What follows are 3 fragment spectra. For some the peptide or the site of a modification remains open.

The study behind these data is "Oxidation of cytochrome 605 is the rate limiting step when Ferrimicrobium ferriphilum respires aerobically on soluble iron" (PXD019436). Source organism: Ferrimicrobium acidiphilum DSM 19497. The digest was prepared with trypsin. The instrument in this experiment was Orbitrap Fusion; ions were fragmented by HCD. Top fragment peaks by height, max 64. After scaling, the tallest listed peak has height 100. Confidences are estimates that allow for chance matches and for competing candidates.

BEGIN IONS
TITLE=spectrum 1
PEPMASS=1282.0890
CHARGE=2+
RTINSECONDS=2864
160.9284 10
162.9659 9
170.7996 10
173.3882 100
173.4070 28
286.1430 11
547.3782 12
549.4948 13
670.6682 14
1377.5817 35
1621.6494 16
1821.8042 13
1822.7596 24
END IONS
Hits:
1. VDAFPIVSIEDPMAEEDWEGWK [low]
Precursor neutral mass: 2562.163 Da
Fragment ions: 286.14 b3, 1377.58 y11, 1621.65 y13

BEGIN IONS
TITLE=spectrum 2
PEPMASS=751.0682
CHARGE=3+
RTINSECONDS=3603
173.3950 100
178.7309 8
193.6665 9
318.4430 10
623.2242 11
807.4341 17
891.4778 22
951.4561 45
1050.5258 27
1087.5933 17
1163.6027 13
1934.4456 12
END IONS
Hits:
1. VHLELGGNAPVIVFDDANITR via the M+1 peak [low]
Precursor neutral mass: 2250.183 Da (M+1 peak)
Fragment ions: 891.48 b9, 951.46 y8, 1050.53 y9, 1087.59 b11, 1163.60 y10

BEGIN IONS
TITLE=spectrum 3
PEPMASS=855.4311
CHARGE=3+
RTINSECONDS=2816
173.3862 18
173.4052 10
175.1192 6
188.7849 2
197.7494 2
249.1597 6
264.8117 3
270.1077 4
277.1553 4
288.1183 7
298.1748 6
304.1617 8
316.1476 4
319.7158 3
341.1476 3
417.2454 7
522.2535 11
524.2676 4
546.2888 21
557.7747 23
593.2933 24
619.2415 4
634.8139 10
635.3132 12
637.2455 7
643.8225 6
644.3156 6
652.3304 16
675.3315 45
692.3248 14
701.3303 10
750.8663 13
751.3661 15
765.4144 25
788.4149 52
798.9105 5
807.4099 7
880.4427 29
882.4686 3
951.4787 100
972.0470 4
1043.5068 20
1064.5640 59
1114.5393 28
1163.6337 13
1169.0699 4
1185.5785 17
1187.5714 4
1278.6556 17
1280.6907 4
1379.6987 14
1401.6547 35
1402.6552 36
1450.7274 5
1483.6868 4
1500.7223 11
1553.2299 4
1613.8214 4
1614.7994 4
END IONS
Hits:
1. PLSPEQIDYAATDVLYLEELER [high]
PTMs: none
Chemical formula: C115H178N26O40
Backbone bonds with an ion: 18 of 21
Precursor neutral mass: 2563.271 Da
Fragment ions: 175.12 y1, 249.16 internal LY-28, 270.11 internal ATD-18, 277.16 internal LY, 288.12 internal ATD, 298.17 b3, 304.16 y2, 417.25 y3, 524.27 b5, 546.29 y4, 652.33 b6, 675.33 y5, 765.41 b7, 788.41 y6, 880.44 b8, 951.48 y7, 1043.51 b9, 1064.56 y8, 1114.54 b10, 1163.63 y9, 1169.07 y20-17^2, 1185.58 b11, 1278.66 y10, 1379.70 y11, 1401.65 b13, 1402.66 b13 isotope, 1483.69 b14-17, 1500.72 b14